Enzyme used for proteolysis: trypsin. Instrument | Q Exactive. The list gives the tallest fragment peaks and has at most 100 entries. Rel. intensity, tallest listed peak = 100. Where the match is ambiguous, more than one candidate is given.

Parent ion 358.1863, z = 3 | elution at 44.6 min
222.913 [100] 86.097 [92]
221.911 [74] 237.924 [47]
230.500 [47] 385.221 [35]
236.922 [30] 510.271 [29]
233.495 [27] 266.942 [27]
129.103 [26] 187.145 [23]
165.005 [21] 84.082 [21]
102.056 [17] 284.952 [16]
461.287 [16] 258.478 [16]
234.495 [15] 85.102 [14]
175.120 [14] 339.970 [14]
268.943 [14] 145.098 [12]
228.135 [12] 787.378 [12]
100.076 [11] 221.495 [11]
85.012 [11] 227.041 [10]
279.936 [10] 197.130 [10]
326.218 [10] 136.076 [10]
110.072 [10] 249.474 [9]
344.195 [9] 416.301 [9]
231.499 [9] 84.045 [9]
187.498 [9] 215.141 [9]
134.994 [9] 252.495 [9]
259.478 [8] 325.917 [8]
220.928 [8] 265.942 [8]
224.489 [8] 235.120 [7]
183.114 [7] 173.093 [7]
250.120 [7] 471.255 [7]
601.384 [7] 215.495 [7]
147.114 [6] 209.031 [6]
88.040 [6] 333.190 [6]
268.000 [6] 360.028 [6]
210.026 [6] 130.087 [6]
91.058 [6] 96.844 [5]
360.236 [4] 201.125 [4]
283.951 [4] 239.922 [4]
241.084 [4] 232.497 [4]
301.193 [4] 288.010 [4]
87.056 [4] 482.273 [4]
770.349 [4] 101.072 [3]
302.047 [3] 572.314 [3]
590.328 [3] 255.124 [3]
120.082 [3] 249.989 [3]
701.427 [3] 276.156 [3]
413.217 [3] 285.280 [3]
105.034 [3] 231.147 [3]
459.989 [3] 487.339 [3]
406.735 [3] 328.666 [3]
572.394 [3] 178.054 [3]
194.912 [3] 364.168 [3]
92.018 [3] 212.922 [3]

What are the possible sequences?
{"ATLNYPHEK": "98%"}

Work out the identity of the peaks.
86.097: immonium L/I
510.271: y4
129.103: y1-18
84.082: immonium K-17
102.056: immonium E
145.098: a2
787.378: y6
136.076: immonium Y
110.072: immonium H
84.045: immonium E-18
173.093: b2
147.114: y1
130.087: y1-17
87.056: immonium N
770.349: y6-17
276.156: y2
413.217: y3

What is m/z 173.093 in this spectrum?
At m/z 173.093: b2, corresponding to the first 2 residues (AT), charge 1+.

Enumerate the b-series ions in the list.
b2.

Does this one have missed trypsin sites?
Zero missed sites.